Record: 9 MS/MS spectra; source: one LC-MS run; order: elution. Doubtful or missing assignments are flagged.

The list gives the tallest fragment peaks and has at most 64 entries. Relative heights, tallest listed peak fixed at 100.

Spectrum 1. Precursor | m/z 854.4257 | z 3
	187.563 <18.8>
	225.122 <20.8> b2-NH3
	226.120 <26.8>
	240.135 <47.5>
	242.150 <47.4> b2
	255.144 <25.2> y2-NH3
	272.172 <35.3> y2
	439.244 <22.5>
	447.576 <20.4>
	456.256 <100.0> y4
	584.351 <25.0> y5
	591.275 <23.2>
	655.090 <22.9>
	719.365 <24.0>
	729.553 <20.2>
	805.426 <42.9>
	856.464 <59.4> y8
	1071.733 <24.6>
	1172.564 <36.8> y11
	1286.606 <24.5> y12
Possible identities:
1) IQKEELQYGVSNSNDGTNKPSPR 90%
Formula: C107H173N33O40; Intensity explained: 56%; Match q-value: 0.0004

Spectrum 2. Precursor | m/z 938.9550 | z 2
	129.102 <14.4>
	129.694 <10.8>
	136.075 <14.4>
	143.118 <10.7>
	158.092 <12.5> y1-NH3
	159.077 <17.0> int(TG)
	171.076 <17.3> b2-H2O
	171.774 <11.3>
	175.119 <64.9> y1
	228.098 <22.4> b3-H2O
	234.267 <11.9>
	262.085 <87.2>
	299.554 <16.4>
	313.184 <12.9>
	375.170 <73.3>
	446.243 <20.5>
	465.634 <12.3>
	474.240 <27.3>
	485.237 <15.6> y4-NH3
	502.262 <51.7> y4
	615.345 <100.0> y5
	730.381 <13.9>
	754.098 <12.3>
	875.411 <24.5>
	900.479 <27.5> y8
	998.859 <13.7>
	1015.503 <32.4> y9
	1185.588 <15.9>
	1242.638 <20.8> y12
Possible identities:
1) STGSGTGSGAVDVADLPTER 90%
Formula: C75H125N23O33; Intensity explained: 49%; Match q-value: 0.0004

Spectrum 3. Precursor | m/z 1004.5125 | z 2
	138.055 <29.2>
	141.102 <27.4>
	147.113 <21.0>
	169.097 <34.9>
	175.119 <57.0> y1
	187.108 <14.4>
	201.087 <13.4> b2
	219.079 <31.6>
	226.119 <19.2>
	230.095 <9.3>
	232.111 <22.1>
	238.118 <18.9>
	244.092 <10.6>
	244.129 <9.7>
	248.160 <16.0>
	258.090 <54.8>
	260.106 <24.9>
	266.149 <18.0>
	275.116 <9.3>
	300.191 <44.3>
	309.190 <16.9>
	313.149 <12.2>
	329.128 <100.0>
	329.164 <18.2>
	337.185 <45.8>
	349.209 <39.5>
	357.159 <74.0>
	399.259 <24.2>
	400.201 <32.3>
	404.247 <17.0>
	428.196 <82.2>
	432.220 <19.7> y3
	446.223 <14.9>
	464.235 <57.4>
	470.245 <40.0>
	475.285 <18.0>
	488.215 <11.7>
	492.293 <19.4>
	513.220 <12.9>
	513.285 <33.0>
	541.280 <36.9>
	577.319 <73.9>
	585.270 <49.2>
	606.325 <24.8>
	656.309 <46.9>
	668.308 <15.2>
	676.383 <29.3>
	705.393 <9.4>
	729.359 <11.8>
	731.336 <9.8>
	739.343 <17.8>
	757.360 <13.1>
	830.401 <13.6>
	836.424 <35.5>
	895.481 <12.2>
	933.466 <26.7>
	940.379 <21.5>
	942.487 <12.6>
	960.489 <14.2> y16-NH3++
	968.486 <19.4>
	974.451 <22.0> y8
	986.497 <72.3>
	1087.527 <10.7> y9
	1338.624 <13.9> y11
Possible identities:
1) AEIDKLNHIINEADQER 90%
Formula: C84H138N26O31; Intensity explained: 8%; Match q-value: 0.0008

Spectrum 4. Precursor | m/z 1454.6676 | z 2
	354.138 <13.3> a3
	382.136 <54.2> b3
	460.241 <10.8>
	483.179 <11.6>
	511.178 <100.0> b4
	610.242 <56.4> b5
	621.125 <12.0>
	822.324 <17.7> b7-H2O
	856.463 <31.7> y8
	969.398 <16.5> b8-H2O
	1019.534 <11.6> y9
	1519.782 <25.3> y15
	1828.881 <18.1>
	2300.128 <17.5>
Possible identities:
1) [Acetyl]-SDHEVETFESADAGASLTYPQQAGTVR 60%

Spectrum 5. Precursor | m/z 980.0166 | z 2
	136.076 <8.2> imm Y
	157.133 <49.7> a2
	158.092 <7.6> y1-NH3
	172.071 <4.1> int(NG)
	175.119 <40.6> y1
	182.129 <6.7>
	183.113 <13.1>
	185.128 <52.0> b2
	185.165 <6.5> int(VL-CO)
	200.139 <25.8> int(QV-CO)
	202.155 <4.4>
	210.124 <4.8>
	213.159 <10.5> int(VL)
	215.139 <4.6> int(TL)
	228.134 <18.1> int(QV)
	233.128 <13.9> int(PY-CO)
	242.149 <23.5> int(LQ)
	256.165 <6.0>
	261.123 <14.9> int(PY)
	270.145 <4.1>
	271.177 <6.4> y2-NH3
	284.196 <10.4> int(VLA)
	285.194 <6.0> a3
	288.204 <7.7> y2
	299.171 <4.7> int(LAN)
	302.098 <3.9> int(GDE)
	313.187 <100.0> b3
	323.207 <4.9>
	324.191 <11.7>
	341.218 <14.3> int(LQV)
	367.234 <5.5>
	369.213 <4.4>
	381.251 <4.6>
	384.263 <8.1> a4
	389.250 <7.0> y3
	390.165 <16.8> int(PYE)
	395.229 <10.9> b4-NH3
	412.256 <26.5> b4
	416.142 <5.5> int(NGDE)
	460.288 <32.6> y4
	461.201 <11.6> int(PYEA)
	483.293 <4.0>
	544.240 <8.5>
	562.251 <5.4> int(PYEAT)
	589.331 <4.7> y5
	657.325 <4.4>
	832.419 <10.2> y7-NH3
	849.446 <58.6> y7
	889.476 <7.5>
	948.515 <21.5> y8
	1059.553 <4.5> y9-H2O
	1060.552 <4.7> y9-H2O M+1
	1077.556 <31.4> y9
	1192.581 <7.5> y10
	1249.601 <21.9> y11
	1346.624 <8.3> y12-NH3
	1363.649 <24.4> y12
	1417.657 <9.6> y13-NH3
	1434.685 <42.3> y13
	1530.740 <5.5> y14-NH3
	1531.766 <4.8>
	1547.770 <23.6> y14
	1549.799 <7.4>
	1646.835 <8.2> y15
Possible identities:
1) ALQVLANGDEVPYEATLR 99%
Formula: C86H139N23O29; Intensity explained: 89%; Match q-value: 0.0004

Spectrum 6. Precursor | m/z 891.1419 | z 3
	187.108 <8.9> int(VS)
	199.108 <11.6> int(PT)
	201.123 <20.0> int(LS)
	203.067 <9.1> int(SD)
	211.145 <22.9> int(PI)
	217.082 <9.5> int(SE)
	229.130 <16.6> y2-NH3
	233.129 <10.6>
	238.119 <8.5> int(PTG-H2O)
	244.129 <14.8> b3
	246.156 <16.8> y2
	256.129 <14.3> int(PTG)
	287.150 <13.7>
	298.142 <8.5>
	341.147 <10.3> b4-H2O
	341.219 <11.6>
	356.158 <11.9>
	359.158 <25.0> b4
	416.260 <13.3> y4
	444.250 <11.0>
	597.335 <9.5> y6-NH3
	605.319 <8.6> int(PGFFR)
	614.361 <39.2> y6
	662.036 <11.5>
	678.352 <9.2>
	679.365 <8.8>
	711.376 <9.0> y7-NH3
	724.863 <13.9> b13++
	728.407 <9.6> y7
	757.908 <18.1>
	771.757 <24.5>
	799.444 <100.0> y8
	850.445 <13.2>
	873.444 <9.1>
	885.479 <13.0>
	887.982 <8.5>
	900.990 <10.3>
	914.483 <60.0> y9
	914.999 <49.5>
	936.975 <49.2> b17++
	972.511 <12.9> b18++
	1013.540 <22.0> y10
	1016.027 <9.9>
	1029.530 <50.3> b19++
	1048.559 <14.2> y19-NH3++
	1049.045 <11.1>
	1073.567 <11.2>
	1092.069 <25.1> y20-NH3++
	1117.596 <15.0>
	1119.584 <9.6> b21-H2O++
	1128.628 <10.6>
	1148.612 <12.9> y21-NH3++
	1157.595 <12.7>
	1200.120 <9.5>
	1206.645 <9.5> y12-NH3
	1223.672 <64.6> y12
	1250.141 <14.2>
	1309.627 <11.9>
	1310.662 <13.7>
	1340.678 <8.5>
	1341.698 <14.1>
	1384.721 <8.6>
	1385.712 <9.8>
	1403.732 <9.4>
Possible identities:
1) GVSDLSERPGFFRPIVDANPTGIAR 90%
Formula: C118H187N35O36; Intensity explained: 64%; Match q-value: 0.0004

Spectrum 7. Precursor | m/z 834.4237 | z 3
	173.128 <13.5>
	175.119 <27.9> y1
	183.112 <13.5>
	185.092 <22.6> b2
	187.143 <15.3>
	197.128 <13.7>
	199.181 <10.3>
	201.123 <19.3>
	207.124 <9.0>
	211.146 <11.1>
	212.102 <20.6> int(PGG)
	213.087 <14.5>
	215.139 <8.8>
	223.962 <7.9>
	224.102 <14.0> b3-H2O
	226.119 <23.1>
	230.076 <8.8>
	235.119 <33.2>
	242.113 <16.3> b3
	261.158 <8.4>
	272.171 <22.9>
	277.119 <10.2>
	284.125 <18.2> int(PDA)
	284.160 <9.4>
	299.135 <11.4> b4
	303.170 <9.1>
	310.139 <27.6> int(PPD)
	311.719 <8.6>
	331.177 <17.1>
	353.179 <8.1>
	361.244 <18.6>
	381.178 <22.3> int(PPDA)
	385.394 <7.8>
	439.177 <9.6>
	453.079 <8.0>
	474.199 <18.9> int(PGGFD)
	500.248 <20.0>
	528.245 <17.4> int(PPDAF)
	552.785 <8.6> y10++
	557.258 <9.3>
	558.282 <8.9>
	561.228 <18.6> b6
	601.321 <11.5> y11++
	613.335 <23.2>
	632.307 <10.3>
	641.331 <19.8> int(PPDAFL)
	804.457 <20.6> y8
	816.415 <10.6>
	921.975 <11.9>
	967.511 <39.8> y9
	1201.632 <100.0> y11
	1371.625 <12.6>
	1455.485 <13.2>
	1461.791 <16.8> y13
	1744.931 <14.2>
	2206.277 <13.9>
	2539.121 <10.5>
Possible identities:
1) SPGGFDVPPDAFLPHYSLASLGTR 90%
Formula: C115H169N29O34; Intensity explained: 48%; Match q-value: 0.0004

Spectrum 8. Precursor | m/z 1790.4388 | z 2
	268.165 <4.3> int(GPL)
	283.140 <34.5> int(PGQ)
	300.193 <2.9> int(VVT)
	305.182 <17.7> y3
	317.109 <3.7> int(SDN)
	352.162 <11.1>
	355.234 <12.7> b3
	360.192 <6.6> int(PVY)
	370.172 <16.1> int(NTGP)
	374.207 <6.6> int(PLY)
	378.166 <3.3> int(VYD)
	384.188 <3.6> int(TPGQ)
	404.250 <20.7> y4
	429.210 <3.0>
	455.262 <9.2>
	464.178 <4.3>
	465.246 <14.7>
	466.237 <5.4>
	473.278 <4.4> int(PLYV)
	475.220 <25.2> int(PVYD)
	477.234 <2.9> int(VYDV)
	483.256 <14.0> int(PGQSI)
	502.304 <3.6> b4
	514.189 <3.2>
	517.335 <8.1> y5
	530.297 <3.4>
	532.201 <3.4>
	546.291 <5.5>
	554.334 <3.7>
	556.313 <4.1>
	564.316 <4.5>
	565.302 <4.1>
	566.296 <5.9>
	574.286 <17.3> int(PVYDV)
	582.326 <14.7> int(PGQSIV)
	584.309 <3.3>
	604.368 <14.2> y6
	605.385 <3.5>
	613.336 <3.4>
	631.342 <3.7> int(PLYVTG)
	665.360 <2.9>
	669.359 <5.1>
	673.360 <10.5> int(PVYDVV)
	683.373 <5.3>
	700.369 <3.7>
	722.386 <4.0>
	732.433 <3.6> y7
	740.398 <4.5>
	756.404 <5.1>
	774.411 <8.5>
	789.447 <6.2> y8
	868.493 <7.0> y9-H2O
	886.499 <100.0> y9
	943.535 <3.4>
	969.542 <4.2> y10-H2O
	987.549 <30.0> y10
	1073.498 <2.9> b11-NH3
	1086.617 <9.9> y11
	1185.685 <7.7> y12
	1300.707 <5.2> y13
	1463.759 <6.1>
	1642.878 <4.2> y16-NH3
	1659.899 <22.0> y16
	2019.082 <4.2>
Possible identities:
1) LQLFGGSDNTGPLYVTGSIPVYDVVTPGQSIVSAK 90%
Formula: C162H255N39O52; Intensity explained: 75%; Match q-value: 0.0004

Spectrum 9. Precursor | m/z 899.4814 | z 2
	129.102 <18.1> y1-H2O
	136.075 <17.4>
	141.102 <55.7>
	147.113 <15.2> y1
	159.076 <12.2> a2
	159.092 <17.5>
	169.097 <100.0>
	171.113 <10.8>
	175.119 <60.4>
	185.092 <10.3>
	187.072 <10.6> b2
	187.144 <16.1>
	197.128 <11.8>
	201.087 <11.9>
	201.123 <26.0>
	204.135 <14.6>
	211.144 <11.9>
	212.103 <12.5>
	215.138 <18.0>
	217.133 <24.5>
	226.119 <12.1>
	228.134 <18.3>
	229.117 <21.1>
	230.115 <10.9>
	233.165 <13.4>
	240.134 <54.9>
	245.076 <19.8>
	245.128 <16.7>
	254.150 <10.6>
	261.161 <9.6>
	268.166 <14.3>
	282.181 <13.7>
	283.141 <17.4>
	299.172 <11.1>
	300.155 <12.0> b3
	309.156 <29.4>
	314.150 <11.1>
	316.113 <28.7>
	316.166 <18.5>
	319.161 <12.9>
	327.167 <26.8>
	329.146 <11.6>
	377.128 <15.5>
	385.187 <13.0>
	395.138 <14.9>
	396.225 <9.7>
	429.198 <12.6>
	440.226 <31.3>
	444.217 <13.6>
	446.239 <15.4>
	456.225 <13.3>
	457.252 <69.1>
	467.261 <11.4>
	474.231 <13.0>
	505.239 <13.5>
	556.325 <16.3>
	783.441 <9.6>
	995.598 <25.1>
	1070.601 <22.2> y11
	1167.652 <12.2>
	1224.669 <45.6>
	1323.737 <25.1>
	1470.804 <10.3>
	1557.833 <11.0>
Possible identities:
1) ADLDEALPALNAAMAALK 60%

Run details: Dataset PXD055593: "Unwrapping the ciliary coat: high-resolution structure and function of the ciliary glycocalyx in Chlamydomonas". The sample originates from Chlamydomonas reinhardtii. The sample: strain: M32; genotype: wild type; material: isolated cilia. Proteolysis was carried out with trypsin. The fragmentation method was HCD, and the measurements were made on Q Exactive HF.